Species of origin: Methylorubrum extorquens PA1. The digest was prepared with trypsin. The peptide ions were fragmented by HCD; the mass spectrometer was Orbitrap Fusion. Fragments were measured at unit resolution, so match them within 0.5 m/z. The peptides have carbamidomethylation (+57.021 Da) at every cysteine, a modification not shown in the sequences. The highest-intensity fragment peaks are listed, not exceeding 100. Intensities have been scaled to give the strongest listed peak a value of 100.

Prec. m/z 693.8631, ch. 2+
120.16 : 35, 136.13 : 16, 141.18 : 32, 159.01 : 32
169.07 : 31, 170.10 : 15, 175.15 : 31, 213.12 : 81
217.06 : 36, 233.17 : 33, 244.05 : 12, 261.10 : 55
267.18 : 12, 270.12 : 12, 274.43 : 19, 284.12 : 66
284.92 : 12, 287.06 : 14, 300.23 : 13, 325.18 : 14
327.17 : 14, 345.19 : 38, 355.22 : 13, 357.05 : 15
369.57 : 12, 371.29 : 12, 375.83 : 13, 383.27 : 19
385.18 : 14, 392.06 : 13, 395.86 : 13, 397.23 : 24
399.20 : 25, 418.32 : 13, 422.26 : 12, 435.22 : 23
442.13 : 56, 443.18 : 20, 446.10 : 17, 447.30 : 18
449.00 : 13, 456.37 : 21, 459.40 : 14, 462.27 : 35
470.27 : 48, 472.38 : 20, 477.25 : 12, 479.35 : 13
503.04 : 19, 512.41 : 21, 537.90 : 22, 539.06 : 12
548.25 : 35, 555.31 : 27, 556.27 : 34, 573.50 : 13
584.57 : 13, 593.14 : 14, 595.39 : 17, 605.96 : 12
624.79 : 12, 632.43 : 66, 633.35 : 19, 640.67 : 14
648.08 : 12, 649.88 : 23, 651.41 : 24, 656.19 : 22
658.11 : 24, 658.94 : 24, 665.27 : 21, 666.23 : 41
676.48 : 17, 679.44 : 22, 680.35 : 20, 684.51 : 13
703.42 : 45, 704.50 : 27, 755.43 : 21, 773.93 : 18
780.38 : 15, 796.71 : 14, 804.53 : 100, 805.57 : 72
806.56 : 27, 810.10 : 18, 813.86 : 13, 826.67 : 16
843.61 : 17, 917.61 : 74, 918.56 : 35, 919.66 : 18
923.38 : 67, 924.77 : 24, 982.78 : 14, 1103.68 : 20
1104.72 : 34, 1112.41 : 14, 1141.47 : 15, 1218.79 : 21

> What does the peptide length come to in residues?
Length: 12 residues.

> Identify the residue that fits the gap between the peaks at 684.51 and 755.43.
The gap comes to 70.92. The residue that fits is alanine (A), residue mass 71.04.

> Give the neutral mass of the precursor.
Applying (m/z − 1.00728) × 2 yields 1385.712 Da.

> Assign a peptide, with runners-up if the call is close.
APDWLTAWTGIR (99%)

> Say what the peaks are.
{"a2": 141.18, "imm W": 159.01, "b2": 169.07, "y1": 175.15, "b3": 284.12, "y3-18": 327.17, "y3": 345.19, "y4": 446.10, "y8^2+": 459.40, "b4": 470.27, "a5": 555.31, "y5": 632.43, "y5 iso1": 633.35, "b6": 684.51, "y6": 703.42, "b7": 755.43, "y7": 804.53, "y8": 917.61, "y8 iso1": 918.56, "b8-18": 923.38, "y9": 1103.68, "y10": 1218.79}

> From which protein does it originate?
Nicotinate phosphoribosyltransferase (pncB, A0A1S1P702), residues 294 to 305.

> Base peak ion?
That's y7 at m/z 804.53, in other words the last 7 residues (TAWTGIR), charge 1+.

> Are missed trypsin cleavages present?
No, none.